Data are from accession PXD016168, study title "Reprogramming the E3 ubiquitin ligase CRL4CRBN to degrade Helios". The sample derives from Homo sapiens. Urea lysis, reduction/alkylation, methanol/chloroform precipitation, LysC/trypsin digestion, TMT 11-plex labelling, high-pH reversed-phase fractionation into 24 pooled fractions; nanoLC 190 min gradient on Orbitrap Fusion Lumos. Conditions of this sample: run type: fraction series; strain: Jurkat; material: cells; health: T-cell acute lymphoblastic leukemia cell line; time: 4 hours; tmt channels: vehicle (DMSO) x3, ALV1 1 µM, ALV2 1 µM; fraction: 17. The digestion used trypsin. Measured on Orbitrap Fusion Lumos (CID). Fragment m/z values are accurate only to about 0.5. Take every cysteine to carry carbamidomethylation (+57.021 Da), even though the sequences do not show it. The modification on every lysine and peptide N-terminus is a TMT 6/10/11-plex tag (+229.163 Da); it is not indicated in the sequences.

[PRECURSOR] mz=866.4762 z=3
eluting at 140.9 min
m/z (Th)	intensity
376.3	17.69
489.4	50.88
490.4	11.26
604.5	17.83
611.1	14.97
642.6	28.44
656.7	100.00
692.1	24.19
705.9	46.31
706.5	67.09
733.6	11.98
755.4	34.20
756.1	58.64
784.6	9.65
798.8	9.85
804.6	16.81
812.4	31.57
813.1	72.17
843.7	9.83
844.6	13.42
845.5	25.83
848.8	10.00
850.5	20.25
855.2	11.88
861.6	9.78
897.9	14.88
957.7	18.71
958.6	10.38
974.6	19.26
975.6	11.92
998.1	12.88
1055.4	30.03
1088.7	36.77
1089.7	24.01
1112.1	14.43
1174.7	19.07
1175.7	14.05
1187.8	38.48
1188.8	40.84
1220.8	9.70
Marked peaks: 656.7 (b11^2), 489.4 (y2), 705.9 (b12^2), 1187.8 (y9), 1088.7 (y8), 755.4 (b13^2), 812.4 (b14^2), 1055.4 (b19^2), 1089.7 (y8 isotope), 974.6 (y7), 1174.7 (b10), 957.7 (b8), 604.5 (y3), 376.3 (y1), 804.6 (y5), 897.9 (b16^2), 1175.7 (b10 isotope), 844.6 (b7), 733.6 (y4), 975.6 (y7 isotope), 490.4 (y2 isotope), 958.6 (b8 isotope), 861.6 (y6)
Suggested sequence: ALNSASAIGCHVVNIGAEDLK (almost certain)
Modified residues: only the fixed ones; Formula: C106[13C]8H191N29[15N]2O35S; Theoretical neutral mass: 2596.4049 Da; Error: +0.7 ppm; Bonds covered: 13 of 20; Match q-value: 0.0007; Neutral mass: 2596.407 Da; Residues the ladder does not order: A1-A7, G9-C10